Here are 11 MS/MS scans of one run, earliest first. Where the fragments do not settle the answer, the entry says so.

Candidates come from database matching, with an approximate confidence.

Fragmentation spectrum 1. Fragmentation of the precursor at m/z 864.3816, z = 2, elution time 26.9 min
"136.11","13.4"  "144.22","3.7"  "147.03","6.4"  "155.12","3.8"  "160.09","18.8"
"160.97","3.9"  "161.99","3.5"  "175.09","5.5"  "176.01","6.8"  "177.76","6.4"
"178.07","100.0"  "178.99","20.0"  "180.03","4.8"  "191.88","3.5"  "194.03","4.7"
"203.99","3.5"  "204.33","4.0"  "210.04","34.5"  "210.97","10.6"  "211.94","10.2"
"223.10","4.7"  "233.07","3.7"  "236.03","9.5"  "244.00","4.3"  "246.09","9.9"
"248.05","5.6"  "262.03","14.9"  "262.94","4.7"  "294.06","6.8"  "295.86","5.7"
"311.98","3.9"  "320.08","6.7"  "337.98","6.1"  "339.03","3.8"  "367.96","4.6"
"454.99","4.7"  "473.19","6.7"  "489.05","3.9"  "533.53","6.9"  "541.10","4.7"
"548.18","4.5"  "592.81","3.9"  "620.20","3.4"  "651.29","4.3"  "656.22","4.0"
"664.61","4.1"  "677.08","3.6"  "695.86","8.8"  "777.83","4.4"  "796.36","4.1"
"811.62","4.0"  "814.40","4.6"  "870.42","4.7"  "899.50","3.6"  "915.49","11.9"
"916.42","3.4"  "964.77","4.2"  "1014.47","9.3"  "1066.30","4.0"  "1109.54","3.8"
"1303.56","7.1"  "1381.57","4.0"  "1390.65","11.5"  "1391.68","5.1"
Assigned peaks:
246.09,y2 +VK
620.20,y6
814.40,y7 +H(cam)
915.49,y8 +T
1014.47,y9 +V
1303.56,y11 +C(cam)E
1390.65,y12 +S
695.86,y12^2
175.09,b2 +SS
337.98,b3 +Y
1381.57,b12
473.19,y5-18
796.36,y7-18
320.08,b3-18
136.11,Imm-Y
916.42,y8 13C
1391.68,y12 13C
Proposed peptide: SSYSC(cam)EVTH(cam)EGSTVK, probability 0.55; or SSYSC(cam)EVTHE(cam)GSTVK, probability 0.15

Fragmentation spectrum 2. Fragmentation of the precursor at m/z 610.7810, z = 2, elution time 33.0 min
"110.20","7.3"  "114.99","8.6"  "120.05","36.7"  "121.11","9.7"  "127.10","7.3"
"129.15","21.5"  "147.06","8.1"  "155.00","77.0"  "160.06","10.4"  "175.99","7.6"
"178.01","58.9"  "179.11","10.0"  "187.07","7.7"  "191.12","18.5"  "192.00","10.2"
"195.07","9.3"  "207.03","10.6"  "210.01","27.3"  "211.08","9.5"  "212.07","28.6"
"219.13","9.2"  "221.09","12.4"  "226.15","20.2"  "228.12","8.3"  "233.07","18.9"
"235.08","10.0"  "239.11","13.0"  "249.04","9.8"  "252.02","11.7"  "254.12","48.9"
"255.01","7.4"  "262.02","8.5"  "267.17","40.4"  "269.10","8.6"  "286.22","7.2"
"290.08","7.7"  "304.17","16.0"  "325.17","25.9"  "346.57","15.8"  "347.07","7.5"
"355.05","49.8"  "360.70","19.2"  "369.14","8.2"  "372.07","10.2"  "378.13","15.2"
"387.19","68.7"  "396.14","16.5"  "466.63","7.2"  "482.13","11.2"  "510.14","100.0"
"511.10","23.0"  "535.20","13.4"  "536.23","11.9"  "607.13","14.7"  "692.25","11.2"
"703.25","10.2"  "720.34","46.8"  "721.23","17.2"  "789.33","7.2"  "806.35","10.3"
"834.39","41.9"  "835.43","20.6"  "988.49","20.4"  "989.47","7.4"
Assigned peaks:
233.07,y2 +VD
290.08,y3 +G
387.19,y4 +P
267.17,b2 +HE
396.14,b3 +E
510.14,b4 +N
607.13,b5 +P
720.34,b6 +I
834.39,b7 +N
988.49,b9 +PG
369.14,y4-18
249.04,b2-18
378.13,b3-18
703.25,b6-17
239.11,a2
482.13,a4
806.35,a7
511.10,b4 13C
721.23,b6 13C
835.43,b7 13C
989.47,b9 13C
Proposed peptide: HEENPINPGVD, probability 0.99
Backbone bonds with an ion: 8 of 10

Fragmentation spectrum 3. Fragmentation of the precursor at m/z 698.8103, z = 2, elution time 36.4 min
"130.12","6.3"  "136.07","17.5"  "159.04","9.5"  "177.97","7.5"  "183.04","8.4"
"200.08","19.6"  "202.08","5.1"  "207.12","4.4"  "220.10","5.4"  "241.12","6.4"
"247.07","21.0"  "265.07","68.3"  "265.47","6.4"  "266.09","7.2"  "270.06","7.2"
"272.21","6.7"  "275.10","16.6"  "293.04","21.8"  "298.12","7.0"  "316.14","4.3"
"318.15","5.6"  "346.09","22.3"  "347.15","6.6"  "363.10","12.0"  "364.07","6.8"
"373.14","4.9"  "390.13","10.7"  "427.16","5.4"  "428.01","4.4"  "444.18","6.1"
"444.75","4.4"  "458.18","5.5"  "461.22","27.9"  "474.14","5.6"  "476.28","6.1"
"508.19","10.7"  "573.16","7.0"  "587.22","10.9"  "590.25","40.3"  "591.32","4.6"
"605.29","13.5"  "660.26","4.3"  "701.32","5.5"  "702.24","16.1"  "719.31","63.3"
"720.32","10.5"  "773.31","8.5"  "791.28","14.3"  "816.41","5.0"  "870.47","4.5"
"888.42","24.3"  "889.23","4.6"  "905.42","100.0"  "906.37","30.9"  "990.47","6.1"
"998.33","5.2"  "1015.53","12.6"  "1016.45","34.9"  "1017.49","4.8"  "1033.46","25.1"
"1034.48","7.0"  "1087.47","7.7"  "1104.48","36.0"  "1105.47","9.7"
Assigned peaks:
390.13,y3 +TRN
461.22,y4 +A
590.25,y5 +E
719.31,y6 +E
905.42,y7 +W
1033.46,y8 +Q
1104.48,y9 +A
293.04,b2 +EY
272.21,y2-17
373.14,y3-17
573.16,y5-17
701.32,y6-18
702.24,y6-17
888.42,y7-17
1015.53,y8-18
1016.45,y8-17
508.19,y8-18^2
1087.47,y9-17
275.10,b2-18
346.09,b3-18
474.14,b4-18
660.26,b5-18
990.47,b8-17
265.07,a2
136.07,Imm-Y
159.04,Imm-W
591.32,y5 13C
720.32,y6 13C
889.23,y7-17 13C
906.37,y7 13C
1017.49,y8-17 13C
1034.48,y8 13C
1105.47,y9 13C
Proposed peptide: EYAQWEEATRN, probability 0.99
Backbone bonds with an ion: 7 of 10

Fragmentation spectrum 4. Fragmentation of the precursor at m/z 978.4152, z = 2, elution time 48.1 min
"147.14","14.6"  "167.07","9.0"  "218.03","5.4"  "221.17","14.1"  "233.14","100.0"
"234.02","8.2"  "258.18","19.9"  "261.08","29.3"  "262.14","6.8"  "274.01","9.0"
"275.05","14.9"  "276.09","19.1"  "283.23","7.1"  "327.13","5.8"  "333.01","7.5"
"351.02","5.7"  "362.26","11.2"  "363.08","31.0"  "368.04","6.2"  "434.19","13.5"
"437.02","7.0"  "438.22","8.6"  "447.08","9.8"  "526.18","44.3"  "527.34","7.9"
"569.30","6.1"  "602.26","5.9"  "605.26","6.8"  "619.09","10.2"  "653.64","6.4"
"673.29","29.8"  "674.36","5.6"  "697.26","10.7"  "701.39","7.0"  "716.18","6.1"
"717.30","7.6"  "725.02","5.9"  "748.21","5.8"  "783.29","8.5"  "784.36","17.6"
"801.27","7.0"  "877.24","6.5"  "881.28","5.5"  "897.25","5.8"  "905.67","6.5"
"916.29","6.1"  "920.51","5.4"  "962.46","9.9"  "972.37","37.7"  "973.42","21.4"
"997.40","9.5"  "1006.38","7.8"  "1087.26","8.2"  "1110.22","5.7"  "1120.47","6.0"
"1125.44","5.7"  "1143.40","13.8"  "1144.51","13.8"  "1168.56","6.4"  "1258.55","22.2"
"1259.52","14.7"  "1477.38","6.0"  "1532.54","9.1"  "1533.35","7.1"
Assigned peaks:
147.14,y1 +K
276.09,y2 +E
363.08,y3 +S
526.18,y4 +Y
673.29,y5 +F
801.27,y6 +Q
916.29,y7 +N(deam)
973.42,y8 +G
1258.55,y11 +NGN
1532.54,y14 +GGC(cam)
261.08,b2 +FI
258.18,y2-18
783.29,y6-18
233.14,a2
784.36,y6-17 or a7
527.34,y4 13C
674.36,y5 13C
1259.52,y11 13C
1533.35,y14 13C
Proposed peptide: FIYGGC(cam)NGNGN(deam)QFYSEK, probability 0.55; or FIYGGC(cam)NGN(deam)GNQFYSEK, probability 0.35; or FIYGGC(cam)N(deam)GNGNQFYSEK, probability 0.10

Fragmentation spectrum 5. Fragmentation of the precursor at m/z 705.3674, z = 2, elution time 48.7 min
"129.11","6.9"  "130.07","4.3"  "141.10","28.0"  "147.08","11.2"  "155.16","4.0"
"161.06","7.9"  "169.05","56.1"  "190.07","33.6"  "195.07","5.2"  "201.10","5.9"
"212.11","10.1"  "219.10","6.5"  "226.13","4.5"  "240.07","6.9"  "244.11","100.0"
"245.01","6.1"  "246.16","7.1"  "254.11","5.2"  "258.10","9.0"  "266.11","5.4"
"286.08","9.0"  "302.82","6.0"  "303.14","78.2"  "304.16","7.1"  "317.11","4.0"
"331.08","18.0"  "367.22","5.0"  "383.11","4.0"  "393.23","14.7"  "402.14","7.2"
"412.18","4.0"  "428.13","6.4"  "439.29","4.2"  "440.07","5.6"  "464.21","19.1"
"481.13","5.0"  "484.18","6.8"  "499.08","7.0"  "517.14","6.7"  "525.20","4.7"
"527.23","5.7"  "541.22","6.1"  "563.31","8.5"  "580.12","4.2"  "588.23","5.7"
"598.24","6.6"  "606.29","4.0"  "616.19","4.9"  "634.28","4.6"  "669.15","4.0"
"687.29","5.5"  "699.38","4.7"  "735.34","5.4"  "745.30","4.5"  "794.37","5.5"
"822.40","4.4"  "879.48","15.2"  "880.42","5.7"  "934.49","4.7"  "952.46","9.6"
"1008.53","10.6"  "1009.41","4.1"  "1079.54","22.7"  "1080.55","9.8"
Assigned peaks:
147.08,y2 +AG
244.11,y3 +P
440.07,y5 +PV
598.24,y7 +TG
699.38,y8 +T
367.22,b4
525.20,b6 +SA
129.11,y2-18
226.13,y3-18
794.37,b9-18
952.46,b11-18
240.07,a3
Proposed peptide: LGPVSAEGTTGPVPAG, probability 0.90
Backbone bonds with an ion: 7 of 15

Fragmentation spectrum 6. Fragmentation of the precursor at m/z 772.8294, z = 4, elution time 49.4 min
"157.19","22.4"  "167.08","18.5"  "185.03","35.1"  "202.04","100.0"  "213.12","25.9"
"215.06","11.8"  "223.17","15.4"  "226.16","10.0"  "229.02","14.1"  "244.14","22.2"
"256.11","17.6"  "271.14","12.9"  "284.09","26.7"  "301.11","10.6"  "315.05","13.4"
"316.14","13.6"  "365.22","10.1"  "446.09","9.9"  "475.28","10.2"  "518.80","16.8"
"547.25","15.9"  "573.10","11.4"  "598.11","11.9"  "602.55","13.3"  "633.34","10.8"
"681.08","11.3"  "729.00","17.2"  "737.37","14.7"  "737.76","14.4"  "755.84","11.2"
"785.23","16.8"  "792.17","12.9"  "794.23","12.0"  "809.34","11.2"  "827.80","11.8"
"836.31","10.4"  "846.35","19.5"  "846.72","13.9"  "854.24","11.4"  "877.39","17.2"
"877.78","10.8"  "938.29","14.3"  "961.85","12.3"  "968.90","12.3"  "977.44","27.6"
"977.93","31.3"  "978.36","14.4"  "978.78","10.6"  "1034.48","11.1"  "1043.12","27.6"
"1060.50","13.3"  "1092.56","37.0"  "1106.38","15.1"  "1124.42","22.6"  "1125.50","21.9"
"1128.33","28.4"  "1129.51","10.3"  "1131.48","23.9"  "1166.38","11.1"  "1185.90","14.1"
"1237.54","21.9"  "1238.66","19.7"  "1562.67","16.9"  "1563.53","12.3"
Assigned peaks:
244.14,y2 +PK
315.05,y3 +A
1043.12,y9
202.04,b2 +SN
301.11,b3 +V
729.00,b7
1131.48,b20^2
938.29,y8-18
185.03,b2-17
284.09,y5^2 or b3-17
681.08,y6-17 or y17-18^3
Proposed peptide: SNVESPDATEEDFTSH(cam)IESEEMHDAPK, probability 0.10; or SNVESPDATEEDFTSHIE(cam)SEEMHDAPK, probability 0.05; or SNVESPDATEED(cam)FTSHIESEEMHDAPK, probability 0.05; or SNVESPDATEE(cam)DFTSHIESEEMHDAPK, probability 0.05

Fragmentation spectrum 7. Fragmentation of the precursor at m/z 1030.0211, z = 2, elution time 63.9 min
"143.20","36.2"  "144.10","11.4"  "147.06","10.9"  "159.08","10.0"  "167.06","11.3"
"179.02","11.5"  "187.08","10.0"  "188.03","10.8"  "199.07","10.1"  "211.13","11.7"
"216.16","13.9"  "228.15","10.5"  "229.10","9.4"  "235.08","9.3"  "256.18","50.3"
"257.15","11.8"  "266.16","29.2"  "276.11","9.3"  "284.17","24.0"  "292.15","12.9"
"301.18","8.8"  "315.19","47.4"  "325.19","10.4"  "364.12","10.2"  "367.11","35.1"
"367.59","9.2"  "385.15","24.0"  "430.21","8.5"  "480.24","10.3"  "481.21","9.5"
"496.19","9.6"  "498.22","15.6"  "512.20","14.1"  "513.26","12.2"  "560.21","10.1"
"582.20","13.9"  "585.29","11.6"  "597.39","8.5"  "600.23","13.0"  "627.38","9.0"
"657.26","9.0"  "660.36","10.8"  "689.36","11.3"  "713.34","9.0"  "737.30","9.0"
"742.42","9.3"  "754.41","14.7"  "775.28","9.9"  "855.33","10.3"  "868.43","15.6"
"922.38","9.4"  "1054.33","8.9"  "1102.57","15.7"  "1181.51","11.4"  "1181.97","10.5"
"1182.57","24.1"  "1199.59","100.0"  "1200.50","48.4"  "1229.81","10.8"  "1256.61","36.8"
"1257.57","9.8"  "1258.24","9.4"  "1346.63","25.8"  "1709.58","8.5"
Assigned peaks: nothing assigned
Proposed peptide: not identified

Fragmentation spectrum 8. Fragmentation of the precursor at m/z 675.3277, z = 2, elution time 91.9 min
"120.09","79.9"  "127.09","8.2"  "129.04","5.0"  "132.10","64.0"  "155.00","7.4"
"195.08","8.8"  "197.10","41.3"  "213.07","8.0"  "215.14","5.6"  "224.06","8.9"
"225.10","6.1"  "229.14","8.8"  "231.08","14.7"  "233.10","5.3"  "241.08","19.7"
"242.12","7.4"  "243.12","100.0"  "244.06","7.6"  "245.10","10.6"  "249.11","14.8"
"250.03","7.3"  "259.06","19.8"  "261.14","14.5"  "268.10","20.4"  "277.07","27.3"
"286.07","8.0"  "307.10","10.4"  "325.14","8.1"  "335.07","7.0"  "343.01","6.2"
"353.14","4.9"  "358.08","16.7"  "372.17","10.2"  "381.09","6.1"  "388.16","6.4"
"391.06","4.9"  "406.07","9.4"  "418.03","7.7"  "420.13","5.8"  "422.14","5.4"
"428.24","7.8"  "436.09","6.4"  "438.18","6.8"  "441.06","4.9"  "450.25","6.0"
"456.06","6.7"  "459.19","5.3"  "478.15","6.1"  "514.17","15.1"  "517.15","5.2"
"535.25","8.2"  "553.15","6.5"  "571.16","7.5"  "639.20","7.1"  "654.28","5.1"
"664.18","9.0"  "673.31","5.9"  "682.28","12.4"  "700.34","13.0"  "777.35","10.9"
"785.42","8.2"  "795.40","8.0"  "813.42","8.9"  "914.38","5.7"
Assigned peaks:
132.10,y1 +L
261.14,y2 +E
155.00,b2 +GP
343.01,b4 +ST
456.06,b5 +L
571.16,b6 +D
700.34,b7 +E
813.42,b8 +L
243.12,y2-18
372.17,y3-18
224.06,b3-18
325.14,b4-18
438.18,b5-18
553.15,b6-18
682.28,b7-18
795.40,b8-18
127.09,a2
428.24,a5
785.42,a8
120.09,Imm-F
Proposed peptide: GPSTLDELFEEL, probability 0.99
Backbone bonds with an ion: 8 of 11

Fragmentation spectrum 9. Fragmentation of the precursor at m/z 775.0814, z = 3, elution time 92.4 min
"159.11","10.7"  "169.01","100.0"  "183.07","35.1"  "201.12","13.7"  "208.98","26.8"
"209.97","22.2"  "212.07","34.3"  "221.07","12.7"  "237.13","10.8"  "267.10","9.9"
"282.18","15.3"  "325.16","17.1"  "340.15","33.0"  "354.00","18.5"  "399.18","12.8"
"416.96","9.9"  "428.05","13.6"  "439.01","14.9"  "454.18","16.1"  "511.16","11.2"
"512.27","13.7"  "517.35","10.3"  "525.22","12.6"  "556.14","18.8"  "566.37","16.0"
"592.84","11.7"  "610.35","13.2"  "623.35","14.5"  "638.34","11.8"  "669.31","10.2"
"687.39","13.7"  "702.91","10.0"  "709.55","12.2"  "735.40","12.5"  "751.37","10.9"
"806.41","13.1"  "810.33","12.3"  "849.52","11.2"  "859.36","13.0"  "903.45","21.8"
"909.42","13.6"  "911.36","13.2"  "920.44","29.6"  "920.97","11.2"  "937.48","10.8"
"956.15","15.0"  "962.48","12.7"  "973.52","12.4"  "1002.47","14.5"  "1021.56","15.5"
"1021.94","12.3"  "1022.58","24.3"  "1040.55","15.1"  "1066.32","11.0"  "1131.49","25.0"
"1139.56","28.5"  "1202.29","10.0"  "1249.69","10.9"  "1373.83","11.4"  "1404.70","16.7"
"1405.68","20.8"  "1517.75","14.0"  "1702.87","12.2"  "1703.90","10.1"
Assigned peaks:
340.15,y3 +HAL
556.14,y5 +SE
669.31,y6 +L
911.36,y8 +IE
1040.55,y9 +E
1139.56,y10 +V
1404.70,y12 +HQ
702.91,y12^2
1517.75,y13 +L
859.36,y15^2 +EA
1021.56,y18^2 +PNL
169.01,b2 +AP
282.18,b3 +L
735.40,b7
806.41,b8 +A
592.84,b11^2 +LHQ
1022.58,y9-18
Proposed peptide: APLPNLEALHQVEIELSEHAL, probability 0.99
Backbone bonds with an ion: 12 of 20

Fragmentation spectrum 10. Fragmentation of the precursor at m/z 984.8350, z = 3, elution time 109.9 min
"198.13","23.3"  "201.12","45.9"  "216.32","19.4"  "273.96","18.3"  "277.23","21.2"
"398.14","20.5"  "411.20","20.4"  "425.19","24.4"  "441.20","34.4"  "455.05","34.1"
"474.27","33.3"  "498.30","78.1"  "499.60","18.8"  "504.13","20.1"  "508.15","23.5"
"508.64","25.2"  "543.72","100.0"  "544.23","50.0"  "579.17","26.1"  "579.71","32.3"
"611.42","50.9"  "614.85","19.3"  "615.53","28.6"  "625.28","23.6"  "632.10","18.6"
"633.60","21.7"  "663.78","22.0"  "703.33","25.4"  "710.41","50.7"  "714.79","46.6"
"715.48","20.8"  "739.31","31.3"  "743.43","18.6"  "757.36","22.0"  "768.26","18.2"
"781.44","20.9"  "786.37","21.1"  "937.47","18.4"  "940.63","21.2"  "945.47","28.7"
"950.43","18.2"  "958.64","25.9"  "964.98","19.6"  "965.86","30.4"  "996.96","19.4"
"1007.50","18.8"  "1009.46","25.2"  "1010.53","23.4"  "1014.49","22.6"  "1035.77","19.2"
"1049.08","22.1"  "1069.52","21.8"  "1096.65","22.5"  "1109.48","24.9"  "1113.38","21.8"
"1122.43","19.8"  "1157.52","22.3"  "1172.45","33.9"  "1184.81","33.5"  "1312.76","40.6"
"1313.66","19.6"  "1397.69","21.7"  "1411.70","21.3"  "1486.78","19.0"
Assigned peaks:
441.20,y3 +FFK
498.30,y4 +G
611.42,y5 +I
710.41,y6 +V
781.44,y7 +A
1009.46,y9 +EV
1096.65,y10 +S
1312.76,y12 +ES
1411.70,y13 +V
1397.69,y29^2
455.05,b5
958.64,b10
543.72,b12^2 +GA
1157.52,b13 +A
714.79,b16^2 +AEA
1122.43,b24^2
277.23,y2-17
198.13,b2-18
625.28,b7-18
1313.66,y12 13C
Proposed peptide: (cam)-TGPAASTLSDGAAAEALVESSEVAVIGFFK, probability 0.50; or TGPAASTLSD(cam)GAAAEALVESSEVAVIGFFK, probability 0.15

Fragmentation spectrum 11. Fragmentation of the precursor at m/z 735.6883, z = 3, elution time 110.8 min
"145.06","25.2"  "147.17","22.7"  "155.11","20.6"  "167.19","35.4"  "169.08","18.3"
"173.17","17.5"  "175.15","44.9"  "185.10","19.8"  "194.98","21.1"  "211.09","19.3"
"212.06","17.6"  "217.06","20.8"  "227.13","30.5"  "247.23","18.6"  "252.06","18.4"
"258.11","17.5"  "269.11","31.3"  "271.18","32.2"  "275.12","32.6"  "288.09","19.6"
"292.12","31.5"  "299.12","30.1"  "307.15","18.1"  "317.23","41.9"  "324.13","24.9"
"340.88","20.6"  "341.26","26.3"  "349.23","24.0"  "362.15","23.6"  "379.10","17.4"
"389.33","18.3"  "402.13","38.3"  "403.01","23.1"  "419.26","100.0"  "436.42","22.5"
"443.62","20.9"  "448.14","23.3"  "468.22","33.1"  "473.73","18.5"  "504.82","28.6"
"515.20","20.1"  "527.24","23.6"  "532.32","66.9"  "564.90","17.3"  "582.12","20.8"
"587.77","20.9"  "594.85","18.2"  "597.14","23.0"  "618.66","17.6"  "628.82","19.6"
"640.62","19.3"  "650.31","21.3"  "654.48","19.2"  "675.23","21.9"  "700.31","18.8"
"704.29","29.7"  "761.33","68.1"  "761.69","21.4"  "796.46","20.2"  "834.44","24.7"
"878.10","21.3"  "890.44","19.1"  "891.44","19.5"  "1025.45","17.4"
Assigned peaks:
175.15,y1 +R
419.26,y3 +PF
532.32,y4 +I
704.29,y6 +GD
761.33,y7 +G
473.73,y9^2 +GQ
796.46,b7
324.13,b3-17 or y5^2
341.26,b3 or b6^2
Proposed peptide: NPELQVDFGTGTGQGGDIPFR, probability 0.85
Backbone bonds with an ion: 7 of 20

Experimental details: The peptides result from digestion with trypsin. Fragmentation type: HCD. The fragment scans are low resolution (about ±0.5 m/z).